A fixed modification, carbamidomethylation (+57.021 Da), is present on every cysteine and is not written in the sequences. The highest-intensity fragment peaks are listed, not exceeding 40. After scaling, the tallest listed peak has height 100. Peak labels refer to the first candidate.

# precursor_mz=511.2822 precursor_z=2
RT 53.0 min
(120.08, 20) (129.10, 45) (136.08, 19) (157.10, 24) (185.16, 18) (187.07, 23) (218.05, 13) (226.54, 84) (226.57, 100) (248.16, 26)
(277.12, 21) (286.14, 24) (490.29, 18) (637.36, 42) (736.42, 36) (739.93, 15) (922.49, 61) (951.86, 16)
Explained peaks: y2+ +TK 248.16; y5+ +FEI 637.36; y6+ +V 736.42; y8+ +GE 922.49; b2+ +VG 157.10; b3+ +E 286.14; a2+ 129.10; internal GE 187.07; internal FE 277.12; F immonium 120.08
Peptide call: VGEVFEITK, probability 99%
Chemical formula: C47H76N10O15
Theoretical neutral mass: 1020.5492 Da
Mass error: +0.7 ppm
Stretches of unproven order: F5-I7, T8-K9

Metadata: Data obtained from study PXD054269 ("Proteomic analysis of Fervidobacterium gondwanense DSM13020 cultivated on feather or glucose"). Sample: Fervidobacterium gondwanense DSM 13020. Conditions of this sample: strain: DSM 13020; genome: CP126501. Proteolysis was carried out with trypsin. Recorded on Orbitrap Exploris 480.